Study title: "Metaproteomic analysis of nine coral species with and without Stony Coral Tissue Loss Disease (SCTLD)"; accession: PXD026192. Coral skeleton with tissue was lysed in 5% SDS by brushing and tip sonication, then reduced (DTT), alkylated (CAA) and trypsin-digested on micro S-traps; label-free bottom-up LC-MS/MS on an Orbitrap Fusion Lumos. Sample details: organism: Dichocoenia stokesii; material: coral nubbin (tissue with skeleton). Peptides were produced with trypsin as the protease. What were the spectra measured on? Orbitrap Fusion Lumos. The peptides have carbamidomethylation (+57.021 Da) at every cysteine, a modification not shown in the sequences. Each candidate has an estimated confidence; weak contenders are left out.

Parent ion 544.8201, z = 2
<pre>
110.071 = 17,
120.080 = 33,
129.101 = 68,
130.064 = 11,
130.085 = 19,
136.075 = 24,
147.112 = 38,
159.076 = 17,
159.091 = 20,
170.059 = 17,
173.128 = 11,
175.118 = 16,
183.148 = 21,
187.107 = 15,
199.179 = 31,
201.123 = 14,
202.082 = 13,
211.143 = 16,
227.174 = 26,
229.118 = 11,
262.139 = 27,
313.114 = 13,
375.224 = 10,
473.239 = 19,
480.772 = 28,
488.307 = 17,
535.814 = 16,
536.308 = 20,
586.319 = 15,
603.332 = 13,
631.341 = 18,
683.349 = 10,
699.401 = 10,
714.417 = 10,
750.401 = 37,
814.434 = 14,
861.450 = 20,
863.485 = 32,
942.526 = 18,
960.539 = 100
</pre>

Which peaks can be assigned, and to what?
147.112 y1 +K | 262.139 y2 +D | 375.224 y3 +L | 488.307 y4 +L | 603.332 y5 +D | 750.401 y6 +F | 863.485 y7 +L | 960.539 y8 +P | 480.772 y8²⁺ | 714.417 b6 | 942.526 b8 +LD | 129.101 y1-H2O | 130.085 y1-NH3 | 535.814 prec-H2O²⁺ | 536.308 prec-NH3²⁺ | 183.148 internal PL-CO | 199.179 internal LL-CO | 201.123 internal DL-CO | 211.143 internal PL | 227.174 internal LL | 229.118 internal DL | 473.239 internal PLFD | 586.319 internal PLFDL | 699.401 internal PLFDLL | 120.080 imm(F)

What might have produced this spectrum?
KPLFDLLDK - 99%

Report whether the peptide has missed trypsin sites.
Missed sites: 0.

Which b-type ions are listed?
b6 and b8.